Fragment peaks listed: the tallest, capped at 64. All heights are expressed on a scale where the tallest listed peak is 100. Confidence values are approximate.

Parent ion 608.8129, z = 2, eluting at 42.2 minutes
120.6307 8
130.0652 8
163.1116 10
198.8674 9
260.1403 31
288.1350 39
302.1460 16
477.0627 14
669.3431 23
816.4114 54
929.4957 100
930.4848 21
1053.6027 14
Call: TWLFYTMVR (strong)
Molecular formula: C59H85N13O13S
Theoretical neutral mass: 1215.6111 Da
Mass error: +0.2 ppm
Intensity explained: 71%
From protein: Valine--tRNA ligase (valS, A0A0D8FVX9)
Location: 544-552
Protein's organism: Ferrimicrobium acidiphilum
Residues the ladder does not order: T1-W2, Y5-R9
Peak assignments:
120.6307 8 unknown
130.0652 8 unknown
163.1116 10 unknown
198.8674 9 unknown
260.1403 31 a2
288.1350 39 b2
302.1460 16 unknown
477.0627 14 unknown
669.3431 23 y5
816.4114 54 y6
929.4957 100 y7
930.4848 21 unknown
1053.6027 14 unknown

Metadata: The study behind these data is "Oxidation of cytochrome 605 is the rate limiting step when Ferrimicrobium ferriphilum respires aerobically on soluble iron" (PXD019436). Material from Ferrimicrobium acidiphilum DSM 19497 was analysed. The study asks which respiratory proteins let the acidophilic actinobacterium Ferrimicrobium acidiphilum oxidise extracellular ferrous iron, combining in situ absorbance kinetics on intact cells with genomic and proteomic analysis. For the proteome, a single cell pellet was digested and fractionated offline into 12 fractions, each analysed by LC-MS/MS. Enzymatic digestion was performed using trypsin. Spectra were acquired by HCD fragmentation; the instrument was Orbitrap Fusion.